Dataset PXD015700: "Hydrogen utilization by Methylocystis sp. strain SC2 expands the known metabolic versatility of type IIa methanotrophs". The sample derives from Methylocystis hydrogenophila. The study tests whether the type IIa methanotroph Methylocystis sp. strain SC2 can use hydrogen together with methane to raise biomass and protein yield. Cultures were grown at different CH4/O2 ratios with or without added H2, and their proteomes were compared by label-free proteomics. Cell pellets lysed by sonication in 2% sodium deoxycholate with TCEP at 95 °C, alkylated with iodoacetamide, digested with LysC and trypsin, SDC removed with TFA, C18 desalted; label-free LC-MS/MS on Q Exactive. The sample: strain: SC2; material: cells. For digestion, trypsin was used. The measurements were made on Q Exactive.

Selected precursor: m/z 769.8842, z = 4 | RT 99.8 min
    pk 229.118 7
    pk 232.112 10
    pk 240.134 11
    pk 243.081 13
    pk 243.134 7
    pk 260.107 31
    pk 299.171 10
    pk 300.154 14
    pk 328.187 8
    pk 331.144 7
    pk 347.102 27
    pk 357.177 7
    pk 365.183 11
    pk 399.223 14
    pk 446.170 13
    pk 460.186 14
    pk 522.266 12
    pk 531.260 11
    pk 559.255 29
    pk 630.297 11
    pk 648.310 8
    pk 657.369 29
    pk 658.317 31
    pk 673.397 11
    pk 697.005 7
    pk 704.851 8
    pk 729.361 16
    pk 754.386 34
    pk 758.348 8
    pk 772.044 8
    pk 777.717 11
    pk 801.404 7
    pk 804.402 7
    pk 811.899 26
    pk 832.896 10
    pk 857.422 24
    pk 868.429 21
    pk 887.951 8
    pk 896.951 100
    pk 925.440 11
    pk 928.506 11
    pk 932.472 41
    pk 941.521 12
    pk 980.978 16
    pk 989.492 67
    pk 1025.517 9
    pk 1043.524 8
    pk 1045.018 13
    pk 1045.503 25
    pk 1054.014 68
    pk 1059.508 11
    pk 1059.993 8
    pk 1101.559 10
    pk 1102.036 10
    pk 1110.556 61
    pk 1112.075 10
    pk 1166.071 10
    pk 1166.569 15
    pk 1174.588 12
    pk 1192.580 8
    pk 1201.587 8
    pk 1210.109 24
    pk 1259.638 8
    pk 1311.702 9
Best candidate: VC[+57.0215]ADLVAQLENAGLDVLHDDRDERPGAK
Match confidence: near certain, 99%
Mods: carbamidomethylation on C2; Molecular formula: C128H210N40O46S; Share of listed intensity explained: 78%; Bond coverage: 18 of 27; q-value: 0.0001; Stretches of unproven order: V1-C2, G13-L14, H18-D19, R21-D22, E23-K28
Fragment assignments:
657.369	y6
928.506	y8
1043.524	y9
522.266	y9(2+)
648.310	y11(2+)
704.851	y12(2+)
754.386	y13(2+)
811.899	y14(2+)
896.951	y16(2+)
932.472	y17(2+)
989.492	y18(2+)
1054.014	y19(2+)
1110.556	y20(2+)
1174.588	y21(2+)
1210.109	y22(2+)
1259.638	y23(2+)
260.107	b2
331.144	b3
446.170	b4
559.255	b5
729.361	b7
857.422	b8
1025.517	y9-H2O
887.951	y16-H2O(2+)
980.978	y18-NH3(2+)
1045.018	y19-H2O(2+)
1045.503	y19-NH3(2+)
1101.559	y20-H2O(2+)
1102.036	y20-NH3(2+)
1166.071	y21-NH3(2+)
232.112	a2
531.260	a5
229.118	internal-DL
243.134	internal-LE
299.171	internal-VAQ
300.154	internal-ADL
328.187	internal-DLV
347.102	internal-C[+57.0215]AD
357.177	internal-LEN
399.223	internal-ADLV
460.186	internal-C[+57.0215]ADL
1166.569	y21-NH3(2+) 13C